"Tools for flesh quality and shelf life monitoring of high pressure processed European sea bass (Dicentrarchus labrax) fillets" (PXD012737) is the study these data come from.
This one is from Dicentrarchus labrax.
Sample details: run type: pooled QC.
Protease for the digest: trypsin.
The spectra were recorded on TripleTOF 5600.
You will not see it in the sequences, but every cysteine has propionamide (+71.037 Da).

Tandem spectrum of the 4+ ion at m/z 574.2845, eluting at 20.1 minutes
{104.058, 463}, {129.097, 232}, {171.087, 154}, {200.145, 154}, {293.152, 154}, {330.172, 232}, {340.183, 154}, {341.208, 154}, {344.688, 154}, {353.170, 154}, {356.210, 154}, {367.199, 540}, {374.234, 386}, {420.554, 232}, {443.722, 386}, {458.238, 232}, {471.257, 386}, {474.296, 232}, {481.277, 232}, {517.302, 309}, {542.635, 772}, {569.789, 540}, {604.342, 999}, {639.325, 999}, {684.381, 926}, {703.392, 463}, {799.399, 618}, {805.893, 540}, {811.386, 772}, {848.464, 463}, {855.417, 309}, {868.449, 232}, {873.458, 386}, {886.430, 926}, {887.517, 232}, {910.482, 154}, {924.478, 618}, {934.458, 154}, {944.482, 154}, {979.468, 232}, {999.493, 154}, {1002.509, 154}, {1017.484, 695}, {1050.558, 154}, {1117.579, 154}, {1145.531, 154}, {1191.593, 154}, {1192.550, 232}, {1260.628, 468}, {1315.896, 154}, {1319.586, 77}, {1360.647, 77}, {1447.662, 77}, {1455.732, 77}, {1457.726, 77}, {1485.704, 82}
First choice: NSQRVVDSMQSTLDSEVRSR
Conf.: 90%
Close rivals: none close
PTMs: none; Calculated mass: 2293.1081 Da; Precursor mass error: +0.4 ppm; Explained intensity: 36%; Backbone bonds with an ion: 7 of 19; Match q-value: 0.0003; Precursor neutral mass: 2293.109 Da; Order not shown by the fragments: N1-V5, S11-D14, S15-R20
Interpreted peaks:
639.325  y11++
684.381  b6
886.430  b8
1017.484  b9
799.399  b7
367.199  y6++
569.789  p-H2O++++
1260.628  y11-NH3
443.722  b8++
855.417  y15++
944.482  y8-NH3
1145.531  b10